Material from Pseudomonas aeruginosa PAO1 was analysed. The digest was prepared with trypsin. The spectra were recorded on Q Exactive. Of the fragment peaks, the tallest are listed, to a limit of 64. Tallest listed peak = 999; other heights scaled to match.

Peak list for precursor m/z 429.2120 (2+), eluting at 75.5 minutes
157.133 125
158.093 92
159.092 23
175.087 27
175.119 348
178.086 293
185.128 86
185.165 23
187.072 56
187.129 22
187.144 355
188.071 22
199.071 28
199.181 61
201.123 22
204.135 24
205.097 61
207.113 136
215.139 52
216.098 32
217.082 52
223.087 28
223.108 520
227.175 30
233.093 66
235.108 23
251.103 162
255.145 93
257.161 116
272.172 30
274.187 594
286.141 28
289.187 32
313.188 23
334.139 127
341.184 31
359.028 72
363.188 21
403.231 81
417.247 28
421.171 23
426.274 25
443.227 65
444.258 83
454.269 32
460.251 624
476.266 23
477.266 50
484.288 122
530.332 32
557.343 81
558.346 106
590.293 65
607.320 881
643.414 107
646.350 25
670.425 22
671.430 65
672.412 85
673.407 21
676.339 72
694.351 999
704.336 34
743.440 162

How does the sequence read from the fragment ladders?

Neutral precursor mass: 856.409 Da, from m/z 429.2120 at charge 2+.

y ladder from the C-terminus, baseline water + proton = 19.018:
y1 175.119: +156.101 = R
y2 274.187: +99.068 = V
y3 403.231: +129.044 = E
y4 460.251: +57.020 = G
y5 607.320: +147.069 = F
y6 694.351: +87.031 = S
Step from the last y ion to MH+: 163.07 = Y

Matched to YSFGEVR, 856.408 Da calc.

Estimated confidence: very strong
Ions assigned: y6 = 694.351 | y5 = 607.320 | y4 = 460.251 | y2 = 274.187 | a2 = 223.108 | y1 = 175.119 | b2 = 251.103 | SF-28 internal = 207.113 | FGE internal = 334.139 | y2-17 = 257.161 | y1-17 = 158.093 | y3 = 403.231 | y6-18 = 676.339 | b2-18 = 233.093 | y5-17 = 590.293 | y4-17 = 443.227 | FG internal = 205.097 | GE internal = 187.072 | GEV internal = 286.141 | SFGE internal = 421.171 | SF internal = 235.108